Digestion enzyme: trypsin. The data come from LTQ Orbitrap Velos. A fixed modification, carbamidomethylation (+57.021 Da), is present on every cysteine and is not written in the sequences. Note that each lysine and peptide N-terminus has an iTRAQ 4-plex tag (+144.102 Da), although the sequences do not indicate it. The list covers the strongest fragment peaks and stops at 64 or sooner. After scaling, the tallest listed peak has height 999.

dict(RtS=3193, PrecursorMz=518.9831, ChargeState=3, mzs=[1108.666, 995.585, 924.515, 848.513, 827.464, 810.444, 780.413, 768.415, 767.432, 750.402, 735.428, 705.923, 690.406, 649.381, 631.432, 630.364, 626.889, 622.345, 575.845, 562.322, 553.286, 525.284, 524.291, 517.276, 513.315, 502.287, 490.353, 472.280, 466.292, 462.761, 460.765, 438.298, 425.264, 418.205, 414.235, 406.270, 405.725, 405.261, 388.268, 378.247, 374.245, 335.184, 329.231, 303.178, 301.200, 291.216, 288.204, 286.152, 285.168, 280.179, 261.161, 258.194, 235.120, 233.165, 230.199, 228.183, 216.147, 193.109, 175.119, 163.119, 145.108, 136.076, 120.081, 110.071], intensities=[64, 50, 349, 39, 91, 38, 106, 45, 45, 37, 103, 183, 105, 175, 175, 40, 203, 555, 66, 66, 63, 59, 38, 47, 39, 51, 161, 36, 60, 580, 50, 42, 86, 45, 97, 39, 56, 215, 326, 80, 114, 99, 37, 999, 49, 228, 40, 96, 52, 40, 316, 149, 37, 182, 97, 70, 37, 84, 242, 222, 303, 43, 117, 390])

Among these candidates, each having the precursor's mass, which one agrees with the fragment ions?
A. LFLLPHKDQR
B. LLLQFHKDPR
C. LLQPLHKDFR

A, i.e. LFLLPHKDQR.

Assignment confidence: 0.99
Labelled peaks:
110.071  imm(H)
120.081  imm(F)
145.108  intact tag
175.119  y1
230.199  a1
233.165  internal-FL-CO
235.120  internal-PH
258.194  b1
261.161  internal-FL
285.168  y2-H2O
286.152  y2-NH3
303.178  y2
374.245  internal-FLL
405.261  b2
405.725  y5-NH3(2+)
414.235  y5(2+)
418.205  y3
462.761  y6(2+)
490.353  a3
513.315  prec-NH3(3+)
575.845  y8(2+)
622.345  internal-PHKD
626.889  b8(2+)
631.432  b4
649.381  y9(2+)
690.406  y4
750.402  internal-PHKDQ
810.444  y5-NH3
827.464  y5
924.515  y6